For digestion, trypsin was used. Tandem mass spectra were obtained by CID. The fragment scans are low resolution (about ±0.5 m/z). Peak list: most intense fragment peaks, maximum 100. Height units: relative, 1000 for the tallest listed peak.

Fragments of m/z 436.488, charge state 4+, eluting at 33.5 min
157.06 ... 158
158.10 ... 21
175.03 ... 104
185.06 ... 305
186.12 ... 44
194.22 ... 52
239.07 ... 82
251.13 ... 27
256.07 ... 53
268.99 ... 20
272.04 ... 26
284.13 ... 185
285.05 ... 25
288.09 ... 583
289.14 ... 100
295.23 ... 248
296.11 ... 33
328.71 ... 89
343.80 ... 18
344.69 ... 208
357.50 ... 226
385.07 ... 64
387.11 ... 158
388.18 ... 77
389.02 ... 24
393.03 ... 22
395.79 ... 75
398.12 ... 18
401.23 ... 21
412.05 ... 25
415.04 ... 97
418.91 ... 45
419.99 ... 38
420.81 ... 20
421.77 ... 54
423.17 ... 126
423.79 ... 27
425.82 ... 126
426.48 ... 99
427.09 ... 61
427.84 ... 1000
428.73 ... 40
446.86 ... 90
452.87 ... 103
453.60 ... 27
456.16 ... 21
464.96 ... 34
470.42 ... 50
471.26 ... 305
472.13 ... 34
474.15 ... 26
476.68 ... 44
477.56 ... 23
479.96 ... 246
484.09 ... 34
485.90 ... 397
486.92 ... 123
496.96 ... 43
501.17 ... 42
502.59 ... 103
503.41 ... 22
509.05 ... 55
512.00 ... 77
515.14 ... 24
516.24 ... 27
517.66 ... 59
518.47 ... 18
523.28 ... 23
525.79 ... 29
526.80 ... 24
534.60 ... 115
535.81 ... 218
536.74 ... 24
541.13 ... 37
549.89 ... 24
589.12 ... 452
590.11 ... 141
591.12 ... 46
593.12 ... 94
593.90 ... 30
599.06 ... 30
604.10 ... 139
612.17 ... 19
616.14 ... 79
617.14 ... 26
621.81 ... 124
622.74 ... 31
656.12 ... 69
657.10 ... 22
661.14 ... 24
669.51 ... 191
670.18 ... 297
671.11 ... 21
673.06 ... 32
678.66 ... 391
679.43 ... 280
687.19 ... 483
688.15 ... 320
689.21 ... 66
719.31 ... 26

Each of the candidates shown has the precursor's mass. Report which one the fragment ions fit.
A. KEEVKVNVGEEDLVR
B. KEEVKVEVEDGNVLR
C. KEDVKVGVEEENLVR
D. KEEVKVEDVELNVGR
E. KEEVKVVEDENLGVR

Option: B; peptide: KEEVKVEVEDGNVLR. Looking at matched b and y ions, we get 14 for A, 22 for B, 13 for C, 16 for D and 16 for E.

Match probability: 95%
Assigned peaks:
288.09  y2
485.90  b13³⁺ or b4
678.66  b12²⁺ or y12²⁺
471.26  b8²⁺
535.81  b9²⁺
157.06  y1-H2O
387.11  y3 or b3
621.81  b11²⁺
175.03  y1
452.87  y12³⁺ or b12³⁺
415.04  b11³⁺
593.12  b10²⁺
501.17  y4